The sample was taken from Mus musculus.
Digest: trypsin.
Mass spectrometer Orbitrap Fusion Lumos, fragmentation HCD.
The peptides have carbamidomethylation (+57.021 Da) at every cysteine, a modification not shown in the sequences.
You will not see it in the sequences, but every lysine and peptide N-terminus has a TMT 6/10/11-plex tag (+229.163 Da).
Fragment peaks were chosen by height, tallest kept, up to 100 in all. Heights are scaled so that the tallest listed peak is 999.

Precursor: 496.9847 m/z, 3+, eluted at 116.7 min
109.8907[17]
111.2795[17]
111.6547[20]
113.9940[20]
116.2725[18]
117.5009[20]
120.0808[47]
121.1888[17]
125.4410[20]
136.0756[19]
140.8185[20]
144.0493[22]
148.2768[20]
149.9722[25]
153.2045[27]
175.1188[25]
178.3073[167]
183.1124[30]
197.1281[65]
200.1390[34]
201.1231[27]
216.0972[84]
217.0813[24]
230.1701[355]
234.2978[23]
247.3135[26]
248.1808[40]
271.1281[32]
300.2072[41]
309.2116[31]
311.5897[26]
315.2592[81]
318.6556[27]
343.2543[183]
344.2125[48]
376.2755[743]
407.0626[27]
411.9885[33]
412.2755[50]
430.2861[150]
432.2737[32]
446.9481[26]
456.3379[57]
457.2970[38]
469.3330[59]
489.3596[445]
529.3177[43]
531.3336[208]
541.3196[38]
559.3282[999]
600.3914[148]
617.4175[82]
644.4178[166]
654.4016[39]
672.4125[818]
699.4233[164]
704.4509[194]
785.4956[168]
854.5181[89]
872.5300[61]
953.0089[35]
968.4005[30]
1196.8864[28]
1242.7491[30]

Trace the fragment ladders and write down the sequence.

Precursor (3+) at m/z 496.9847: neutral mass 1487.932 Da.

y series, read from the C-terminus, beginning at water plus a proton (19.018):
y1 376.2755: +357.2577 = K(+229.16)
y2 489.3596: +113.0841 = L/I
y3 617.4175: +128.0579 = Q
y4 704.4509: +87.0334 = S
What is left from the last y ion to MH+: 784.49 = unidentified residues

Take a proton (1.007) as the start and read the b series from the N-terminus:
b1 343.2543: +342.2470 = L/I with the terminal +229.16
b2 430.2861: +87.0318 = S
b3 559.3282: +129.0421 = E
b4 672.4125: +113.0843 = L/I
b5 785.4956: +113.0831 = L/I
b6 872.5300: +87.0344 = S
Gap from the last b ion to MH+ - H2O: 598.40 = unidentified residues

The peptide in the match is ISELLSQLK, at 1487.933 Da by calculation. The mass differences alone cannot distinguish L from I.

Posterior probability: 99%
Peak identities:
- internal LS-H2O, 183.1124
- internal LS, 201.1231
- internal SQ, 216.0972
- internal SE, 217.0813
- cleaved tag, 230.1701
- y3²⁺, 309.2116
- a1, 315.2592
- b1, 343.2543
- y4-NH3²⁺, 344.2125
- y1, 376.2755
- b2-H2O, 412.2755
- b2, 430.2861
- y6-NH3²⁺, 457.2970
- y2, 489.3596
- a3, 531.3336
- b3-H2O, 541.3196
- b3, 559.3282
- y3-NH3, 600.3914
- y3, 617.4175
- a4, 644.4178
- b4-H2O, 654.4016
- b4, 672.4125
- y4, 704.4509
- b5, 785.4956
- b6-H2O, 854.5181
- b6, 872.5300